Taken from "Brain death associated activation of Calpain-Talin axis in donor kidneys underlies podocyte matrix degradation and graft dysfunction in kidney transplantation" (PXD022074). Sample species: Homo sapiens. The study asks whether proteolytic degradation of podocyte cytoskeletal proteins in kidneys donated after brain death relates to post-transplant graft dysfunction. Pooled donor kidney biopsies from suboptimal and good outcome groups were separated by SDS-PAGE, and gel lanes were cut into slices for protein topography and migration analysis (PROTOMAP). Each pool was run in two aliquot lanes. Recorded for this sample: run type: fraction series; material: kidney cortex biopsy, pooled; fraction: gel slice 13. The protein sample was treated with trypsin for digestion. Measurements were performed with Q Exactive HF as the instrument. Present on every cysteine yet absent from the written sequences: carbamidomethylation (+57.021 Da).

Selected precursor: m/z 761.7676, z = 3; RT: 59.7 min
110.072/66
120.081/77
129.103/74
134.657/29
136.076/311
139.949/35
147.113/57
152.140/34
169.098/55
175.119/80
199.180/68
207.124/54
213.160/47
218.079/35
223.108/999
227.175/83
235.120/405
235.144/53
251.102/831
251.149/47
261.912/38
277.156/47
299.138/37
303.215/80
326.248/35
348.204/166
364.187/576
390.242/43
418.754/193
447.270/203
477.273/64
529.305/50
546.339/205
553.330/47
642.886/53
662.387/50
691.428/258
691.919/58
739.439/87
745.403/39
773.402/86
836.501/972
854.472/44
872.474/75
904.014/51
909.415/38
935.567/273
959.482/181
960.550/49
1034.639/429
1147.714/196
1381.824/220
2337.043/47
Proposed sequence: SYLLVYYPHIVVPPLPEKR
Certainty: very strong, 99%
Not ruled out: none close
PTMs: none
Theoretical neutral mass: 2282.2827 Da
Error: -0.8 ppm
Matched intensity: 87%
Cleavages seen: 14 of 18
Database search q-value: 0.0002
Source protein: Sorting nexin-4 (SNX4, O95219)
Order taken from the database: S1-Y2, P14-L15, P16-E17
Interpreted peaks: 175.119 [y1+], 303.215 [y2+], 529.305 [y4+], 739.439 [y6+], 836.501 [y7+], 418.754 [y7++], 935.567 [y8+], 1034.639 [y9+], 1147.714 [y10+], 642.886 [y11++], 1381.824 [y12+], 691.428 [y12++], 854.472 [y14++], 904.014 [y15++], 960.550 [y16++], 251.102 [b2+], 364.187 [b3+], 477.273 [b4+], 223.108 [a2+], 199.180 [int(LL-CO)], 207.124 [int(PH-CO)], 213.160 [int(LV)], 227.175 [int(LL)], 235.120 [int(PH)], 251.149 [int(HI)], 277.156 [int(YL)], 348.204 [int(PHI)], 390.242 [int(YLL)], 447.270 [int(PHIV)], 546.339 [int(PHIVV)], 662.387 [int(PPLPEK)], 110.072 [imm(H)], 136.076 [imm(Y)]